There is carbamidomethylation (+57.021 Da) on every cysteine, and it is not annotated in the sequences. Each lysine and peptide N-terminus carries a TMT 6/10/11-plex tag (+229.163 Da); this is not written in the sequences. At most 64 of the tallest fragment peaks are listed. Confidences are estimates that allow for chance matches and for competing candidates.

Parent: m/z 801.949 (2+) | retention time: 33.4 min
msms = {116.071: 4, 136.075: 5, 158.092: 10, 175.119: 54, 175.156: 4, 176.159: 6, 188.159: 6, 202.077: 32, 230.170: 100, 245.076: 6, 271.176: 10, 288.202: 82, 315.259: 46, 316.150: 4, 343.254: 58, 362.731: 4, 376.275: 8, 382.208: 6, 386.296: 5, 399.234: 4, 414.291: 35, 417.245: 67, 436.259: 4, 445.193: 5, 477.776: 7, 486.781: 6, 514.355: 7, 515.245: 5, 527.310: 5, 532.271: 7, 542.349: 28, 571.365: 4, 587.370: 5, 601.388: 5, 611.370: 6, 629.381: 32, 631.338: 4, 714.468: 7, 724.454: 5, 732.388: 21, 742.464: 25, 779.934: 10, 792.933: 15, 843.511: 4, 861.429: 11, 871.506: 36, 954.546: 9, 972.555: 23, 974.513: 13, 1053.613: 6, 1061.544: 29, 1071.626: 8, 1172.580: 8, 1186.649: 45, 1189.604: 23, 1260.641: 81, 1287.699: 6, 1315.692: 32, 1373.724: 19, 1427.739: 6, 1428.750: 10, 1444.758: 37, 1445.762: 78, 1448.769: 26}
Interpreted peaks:
  230.170 whole tag
  288.202 y2
  1260.641 y11
  417.245 y3
  343.254 b1
  175.119 y1
  315.259 a1
  1186.649 b9
  871.506 b6
  414.291 b2
  1315.692 b10
  629.381 b4
  1061.544 y9
  542.349 b3
  742.464 b5
  972.555 b7
  1189.604 y10
  732.388 y6
  974.513 y8
  861.429 y7
  158.092 y1-NH3
  271.176 y2-NH3
  954.546 b7-H2O
  1071.626 b8
  1172.580 y10-NH3
  532.271 y4
  714.468 a5
  514.355 a3
  1053.613 b8-H2O
  245.076 int. DE
  611.370 b4-H2O
  1287.699 a10
  724.454 b5-H2O
  515.245 y4-NH3
  445.193 int. ETVD
  386.296 a2
  601.388 a4
  843.511 a6
  631.338 y5
  399.234 y3-H2O
  316.150 int. TVD
Ranked matches:
1. IAQSIETVDEIR (very strong, 99%)
Mods: only the fixed ones | Elemental formula: C66[13C]4H120N17[15N]O24 | Calculated monoisotopic mass: 1601.8827 Da | Share of listed intensity explained: 76% | Bond coverage: 11 of 11 | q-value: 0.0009 | Neutral mass: 1601.883 Da | Termini: one end was not made by the enzyme

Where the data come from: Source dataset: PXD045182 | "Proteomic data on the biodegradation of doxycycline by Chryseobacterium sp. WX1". The sample originates from Chryseobacterium sp. P567. Experimental condition: strain: WX1; material: cells; time: 24 h; medium: doxycycline degradation medium. The peptides result from digestion with trypsin. Tandem mass spectra were obtained on Orbitrap Exploris 480 by means of HCD fragmentation.